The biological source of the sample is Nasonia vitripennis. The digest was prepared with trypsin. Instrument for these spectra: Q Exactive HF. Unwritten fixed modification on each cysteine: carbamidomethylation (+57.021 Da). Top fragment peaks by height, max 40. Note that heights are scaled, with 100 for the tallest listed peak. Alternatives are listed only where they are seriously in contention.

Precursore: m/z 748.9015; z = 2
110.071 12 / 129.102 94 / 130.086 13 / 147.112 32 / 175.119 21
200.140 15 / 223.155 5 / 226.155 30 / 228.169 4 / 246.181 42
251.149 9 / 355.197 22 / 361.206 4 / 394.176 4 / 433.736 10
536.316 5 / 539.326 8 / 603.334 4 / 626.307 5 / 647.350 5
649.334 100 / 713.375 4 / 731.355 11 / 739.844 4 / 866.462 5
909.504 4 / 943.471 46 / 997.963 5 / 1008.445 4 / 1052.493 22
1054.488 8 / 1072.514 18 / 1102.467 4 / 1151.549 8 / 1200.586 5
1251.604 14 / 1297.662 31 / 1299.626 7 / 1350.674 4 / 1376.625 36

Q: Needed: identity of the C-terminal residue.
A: Lysine, K.

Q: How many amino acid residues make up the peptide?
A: Number of residues: 13.

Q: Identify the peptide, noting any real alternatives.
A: AKPKEPQDEIDVK (99%)

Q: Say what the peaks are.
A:
mz,ion
129.102,y1-H2O
130.086,y1-NH3
147.112,y1
200.140,b2
226.155,internal KP
228.169,y2-H2O
246.181,y2
355.197,internal PKE
361.206,y3
536.316,b5-H2O
603.334,y5
626.307,b11^2+
649.334,y11^2+
713.375,y12^2+
943.471,y8
1054.488,y9-H2O
1072.514,y9
1251.604,b11
1297.662,y11
1350.674,b12

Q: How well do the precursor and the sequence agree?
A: Using the theoretical m/z of 748.9014, one obtains an error of +0.1 ppm.

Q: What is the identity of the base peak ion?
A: m/z 649.334 = y11^2+; the last 11 residues (PKEPQDEIDVK), charge 2+.